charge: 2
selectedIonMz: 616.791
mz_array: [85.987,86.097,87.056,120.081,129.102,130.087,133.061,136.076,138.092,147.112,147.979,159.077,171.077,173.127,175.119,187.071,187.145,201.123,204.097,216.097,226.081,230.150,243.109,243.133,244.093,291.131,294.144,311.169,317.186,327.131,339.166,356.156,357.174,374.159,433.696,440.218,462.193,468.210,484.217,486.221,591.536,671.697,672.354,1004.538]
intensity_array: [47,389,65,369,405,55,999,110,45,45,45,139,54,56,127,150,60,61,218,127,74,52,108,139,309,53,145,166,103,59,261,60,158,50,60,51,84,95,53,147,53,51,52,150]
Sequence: ENIEIQNTSAN
Reliability: 0.99
PTMs: none | Molecular formula: C49H81N15O22 | Calculated monoisotopic mass: 1231.5681 Da | Matched intensity: 56% | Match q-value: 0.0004 | Protein: MG2 domain-containing protein (SAMN05444388_101507, A0A1M5GQ84) | Protein positions: 565-575 | Neutral mass: 1231.567 Da
Assigned peaks: 133.06 (y1), 204.10 (y2), 291.13 (y3), 244.09 (b2), 357.17 (b3), 486.22 (b4), 187.07 (y2-NH3), 226.08 (b2-H2O), 339.17 (b3-H2O), 468.21 (b4-H2O), 216.10 (a2), 159.08 (SA internal), 243.11 (QN internal), 243.13 (IE internal), 86.10 (imm L/I), 87.06 (imm N)

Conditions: The sample was prepared from Flavobacterium johnsoniae. Digest: trypsin. Mass spectrometer: Q Exactive Plus. Where isotope peaks gave a fragment's charge, it was converted to its singly charged m/z.